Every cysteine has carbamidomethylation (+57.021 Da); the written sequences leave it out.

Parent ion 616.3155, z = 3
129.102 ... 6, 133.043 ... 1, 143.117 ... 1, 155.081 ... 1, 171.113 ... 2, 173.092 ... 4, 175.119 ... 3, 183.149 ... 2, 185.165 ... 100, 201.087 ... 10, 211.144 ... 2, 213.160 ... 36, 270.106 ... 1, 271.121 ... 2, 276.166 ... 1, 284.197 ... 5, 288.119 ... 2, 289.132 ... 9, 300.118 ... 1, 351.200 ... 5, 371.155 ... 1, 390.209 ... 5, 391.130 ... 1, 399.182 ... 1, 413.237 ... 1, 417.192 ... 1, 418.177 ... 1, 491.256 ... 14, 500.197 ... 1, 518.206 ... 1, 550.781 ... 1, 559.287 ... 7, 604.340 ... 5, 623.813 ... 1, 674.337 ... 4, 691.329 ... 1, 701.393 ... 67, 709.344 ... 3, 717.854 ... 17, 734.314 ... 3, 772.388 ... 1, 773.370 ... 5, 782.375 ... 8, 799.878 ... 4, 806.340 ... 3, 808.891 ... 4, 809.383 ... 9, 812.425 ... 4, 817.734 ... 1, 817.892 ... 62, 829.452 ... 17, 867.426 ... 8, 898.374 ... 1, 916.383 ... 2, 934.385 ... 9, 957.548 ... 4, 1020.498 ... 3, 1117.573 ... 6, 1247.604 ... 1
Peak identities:
ion	m/z
y1+ +R	175.119
y2+ +T	276.166
y3+ +N	390.209
y4+ +T	491.256
y5+ +L	604.340
y6+ +P	701.393
y6++	351.200
y7+ +Q	829.452
y8+ +K	957.548
y9+ +C	1117.573
y9++	559.287
y10++ +E	623.813
y11++ +T	674.337
y12++ +S	717.854
y13++ +E	782.375
y14++ +A	817.892
y15++ +V	867.426
b2+ +LV	213.160
b3+ +A	284.197
b4+ +E	413.237
y7-NH3+	812.425
y9-NH3++	550.781
y12-NH3++	709.344
y13-H2O++	773.370
y14-H2O++	808.891
y14-NH3++	809.383
a2+	185.165
int(VA-CO)	143.117
int(VA)	171.113
int(AE-CO)	173.092
int(PL-CO)	183.149
int(AE)	201.087
int(PL)	211.144
int(AES-H2O)	270.106
int(AES)	288.119
int(CK)	289.132
int(TEC)	391.130
int(CKQ)	417.192
int(ECK)	418.177
imm. C(cam)	133.043
Ranked matches:
#1 LVAESTECKQPLTNTR [0.99]
Molecular formula: C76H131N23O28S
Calculated mass: 1845.9255 Da
Explained intensity: 91%
Source protein: Lipocalin/cytosolic fatty-acid binding domain-containing protein (TRIADDRAFT_64164, B3S4H0)
Order not fixed by the main ion series: none

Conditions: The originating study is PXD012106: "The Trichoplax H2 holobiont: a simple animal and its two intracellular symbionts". Sample from Trichoplax sp. H2. Conditions of this sample: material: whole animals. The protease used was trypsin. Instrument = Q Exactive; fragmentation = HCD.